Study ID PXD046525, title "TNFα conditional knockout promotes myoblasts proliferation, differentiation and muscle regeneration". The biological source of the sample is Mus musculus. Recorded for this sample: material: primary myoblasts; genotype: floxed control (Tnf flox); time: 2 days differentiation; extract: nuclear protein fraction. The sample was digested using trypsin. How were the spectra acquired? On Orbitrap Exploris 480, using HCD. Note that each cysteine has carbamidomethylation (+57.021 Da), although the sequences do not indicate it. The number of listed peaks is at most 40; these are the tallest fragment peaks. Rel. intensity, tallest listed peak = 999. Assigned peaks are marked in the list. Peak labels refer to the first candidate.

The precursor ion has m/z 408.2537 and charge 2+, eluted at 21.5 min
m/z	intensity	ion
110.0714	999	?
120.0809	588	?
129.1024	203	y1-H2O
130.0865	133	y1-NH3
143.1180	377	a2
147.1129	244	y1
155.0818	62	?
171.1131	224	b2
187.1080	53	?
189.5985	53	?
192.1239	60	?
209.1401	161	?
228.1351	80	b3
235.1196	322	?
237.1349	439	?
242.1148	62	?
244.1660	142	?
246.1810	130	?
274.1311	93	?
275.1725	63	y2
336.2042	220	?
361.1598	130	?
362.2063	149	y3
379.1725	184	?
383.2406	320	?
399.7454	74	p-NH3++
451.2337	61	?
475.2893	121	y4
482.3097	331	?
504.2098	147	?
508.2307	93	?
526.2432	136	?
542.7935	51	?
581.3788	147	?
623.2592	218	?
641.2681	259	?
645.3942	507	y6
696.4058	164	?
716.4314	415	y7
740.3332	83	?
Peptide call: VAGLLSQK (confidence 99%)
Modified residues: none
Chemical formula: C36H66N10O11
Monoisotopic mass: 814.4913 Da
Cleavages seen: 7 of 7
Probable second peptide in the scan: HPGSFDVVHVK/3 at m/z 407.88, with b2 235.1196, y2 246.1810, b4 379.1725, y3 383.2406, y4 482.3097, b5 526.2432, y5 581.3788, b6 641.2681, y6 696.4058, b7 740.3332